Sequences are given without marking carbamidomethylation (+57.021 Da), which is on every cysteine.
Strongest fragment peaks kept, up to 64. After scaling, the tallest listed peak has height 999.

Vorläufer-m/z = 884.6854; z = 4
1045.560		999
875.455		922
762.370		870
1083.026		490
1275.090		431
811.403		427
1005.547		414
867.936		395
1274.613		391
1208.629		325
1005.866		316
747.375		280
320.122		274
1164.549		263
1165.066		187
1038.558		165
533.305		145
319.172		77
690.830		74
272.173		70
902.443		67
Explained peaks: 319.172 y3 +GSR, 533.305 y5 +TL, 762.370 y7 +ND, 875.455 y8 +L, 1045.560 y10 +GI, 1208.629 y11 +Y, 690.830 b13++, 747.375 b14++ +L, 811.403 b15++ +Q, 867.936 b16++ +L, 1083.026 b20++, 1164.549 b21++ +Y, 1274.613 b23++ +YG, 902.443 b17-H2O++
Top candidate: TGRDAKDHEVAAELQLSLDDYYGILNDTLGSR (prob. 0.90)
Mods: none
Theoretical neutral mass: 3534.7227 Da
Precursor mass error: -2.9 ppm
Matched intensity: 75%
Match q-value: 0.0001
Source protein: RNA polymerase sigma factor FliA (fliA, Q88EW1)
Residues: 115-146
Observed mass: 3534.712 Da

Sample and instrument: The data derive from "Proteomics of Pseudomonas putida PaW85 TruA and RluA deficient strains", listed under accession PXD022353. The sample derives from Pseudomonas putida KT2440. Experimental condition: strain: PaW85 (KT2440 isogenic); material: whole cells; genotype: wild type; medium: M9 glucose + casamino acids; time: mid-log phase. The proteins underwent trypsin digestion. The instrument was LTQ Orbitrap XL.